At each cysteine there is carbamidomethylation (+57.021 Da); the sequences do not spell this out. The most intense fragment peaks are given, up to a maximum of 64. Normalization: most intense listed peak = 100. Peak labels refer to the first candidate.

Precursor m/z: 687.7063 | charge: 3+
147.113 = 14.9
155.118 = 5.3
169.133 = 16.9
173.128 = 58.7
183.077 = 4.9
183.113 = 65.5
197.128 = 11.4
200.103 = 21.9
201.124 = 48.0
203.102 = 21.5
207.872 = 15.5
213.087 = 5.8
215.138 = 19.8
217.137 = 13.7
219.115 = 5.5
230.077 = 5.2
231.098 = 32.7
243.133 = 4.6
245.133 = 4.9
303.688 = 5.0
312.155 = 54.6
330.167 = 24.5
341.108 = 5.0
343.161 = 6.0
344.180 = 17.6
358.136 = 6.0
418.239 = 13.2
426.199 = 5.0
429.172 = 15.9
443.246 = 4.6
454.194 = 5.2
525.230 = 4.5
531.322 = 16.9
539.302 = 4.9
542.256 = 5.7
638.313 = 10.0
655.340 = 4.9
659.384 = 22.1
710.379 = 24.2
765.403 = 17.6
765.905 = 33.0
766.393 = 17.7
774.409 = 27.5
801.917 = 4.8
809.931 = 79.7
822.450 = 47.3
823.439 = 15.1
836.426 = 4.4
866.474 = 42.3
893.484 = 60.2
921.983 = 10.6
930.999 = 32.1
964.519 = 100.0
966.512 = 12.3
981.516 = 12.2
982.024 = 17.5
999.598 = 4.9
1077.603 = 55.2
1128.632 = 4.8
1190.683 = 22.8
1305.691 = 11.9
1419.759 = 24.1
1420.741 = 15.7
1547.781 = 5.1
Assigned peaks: 147.11: y1, 418.24: y3, 531.32: y4, 659.38: y5, 822.45: y6, 893.48: y7, 964.52: y8, 1077.60: y9, 539.30: y9^2, 1190.68: y10, 1305.69: y11, 1419.76: y12, 710.38: y12^2, 774.41: y13^2, 809.93: y14^2, 866.47: y15^2, 931.00: y16^2, 981.52: y17^2, 201.12: b2, 330.17: b3, 443.25: b4, 765.40: y13-H2O^2, 765.91: y13-NH3^2, 921.98: y16-H2O^2, 183.11: b2-H2O, 312.16: b3-H2O, 173.13: a2, 200.10: int AQ, 203.10: int TE-CO, 213.09: int TE-H2O, 215.14: int EL-CO, 230.08: int ND, 231.10: int TE, 243.13: int EL, 343.16: int NDL, 344.18: int TEL, 358.14: int QND, 429.17: int AQND, 982.02: y17^2 isotope
Candidate sequences:
1) VTELAQNDLLAAYQLRDK: 0.99
Mods: none
Elemental formula: C90H149N25O30
Matched intensity: 84%
Backbone bonds with an ion: 16 of 17

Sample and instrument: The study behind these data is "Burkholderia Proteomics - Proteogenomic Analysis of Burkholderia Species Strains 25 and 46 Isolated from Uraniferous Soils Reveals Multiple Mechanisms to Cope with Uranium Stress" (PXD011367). The sample under study is from Burkholderia sp. H5.7(2011). Recorded for this sample: strain: SRS-46; genome: SAMN08567954; material: cells; treatment: uranyl nitrate; dose: 1000 µM uranium; time: 1 day; medium: 4 M medium with 0.04% yeast extract. Proteins were proteolysed with trypsin. Mass spectrometer used: Q Exactive.